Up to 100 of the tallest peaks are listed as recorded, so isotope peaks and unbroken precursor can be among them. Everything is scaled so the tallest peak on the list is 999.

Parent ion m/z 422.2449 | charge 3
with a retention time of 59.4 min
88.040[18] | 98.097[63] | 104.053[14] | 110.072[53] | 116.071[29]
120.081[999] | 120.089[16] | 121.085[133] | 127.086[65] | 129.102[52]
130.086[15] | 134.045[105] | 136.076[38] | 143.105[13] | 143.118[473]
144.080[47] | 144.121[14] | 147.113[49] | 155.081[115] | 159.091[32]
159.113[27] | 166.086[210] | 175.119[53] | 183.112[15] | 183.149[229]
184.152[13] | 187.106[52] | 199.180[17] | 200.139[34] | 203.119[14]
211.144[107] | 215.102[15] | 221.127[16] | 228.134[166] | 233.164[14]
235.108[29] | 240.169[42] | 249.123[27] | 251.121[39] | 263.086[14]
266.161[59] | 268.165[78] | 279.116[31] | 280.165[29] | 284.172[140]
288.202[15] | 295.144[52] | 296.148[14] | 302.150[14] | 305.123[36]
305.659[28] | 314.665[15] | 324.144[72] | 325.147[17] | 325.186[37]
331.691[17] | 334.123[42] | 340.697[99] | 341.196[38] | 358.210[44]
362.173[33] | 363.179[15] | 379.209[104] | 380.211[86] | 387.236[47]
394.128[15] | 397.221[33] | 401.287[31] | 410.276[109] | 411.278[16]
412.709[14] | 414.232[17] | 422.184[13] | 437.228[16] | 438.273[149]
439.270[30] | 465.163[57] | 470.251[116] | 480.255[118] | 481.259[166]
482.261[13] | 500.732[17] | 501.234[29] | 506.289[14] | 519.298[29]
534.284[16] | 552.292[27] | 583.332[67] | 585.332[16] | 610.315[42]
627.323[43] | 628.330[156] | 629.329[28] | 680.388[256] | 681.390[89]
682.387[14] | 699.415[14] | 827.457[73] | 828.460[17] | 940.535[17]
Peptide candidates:
- [Carbamidomethyl]-IGPLFPLWHK	medium
Assignments: H immonium 110.072, F immonium 120.081, F immonium M+1 121.085, int GP-CO 127.086, y1-H2O 129.102, y1-NH3 130.086, a1 143.118, a1 M+1 144.121, y1 147.113, int GP 155.081, W immonium 159.091, int PL-CO 183.149, int PL-CO M+1 184.152, a2 200.139, int PL 211.144, b2 228.134, y2-H2O 266.161, int GPL 268.165, y2 284.172, int WH-CO 296.148, int WH 324.144, int WH M+1 325.147, b3 325.186, y5^2 340.697, y5^2 M+1 341.196, int PLF 358.210, int PLW 397.221, a4 410.276, a4 M+1 411.278, y6^2 414.232, int LWH 437.228, b4 438.273, y3 470.251, y8^2 519.298, int PLWH 534.284, y4 583.332, b5 585.332, y5 680.388, y5 M+1 681.390, y5 M+2 682.387, y6 827.457, y6 M+1 828.460, y7 940.535

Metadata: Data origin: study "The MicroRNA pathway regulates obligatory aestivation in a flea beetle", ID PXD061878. The origin of the sample is Psylliodes chrysocephalus. Experimental condition: material: whole body, adult females (pool of 4). The peptides result from digestion with trypsin. Acquired on Q Exactive with HCD.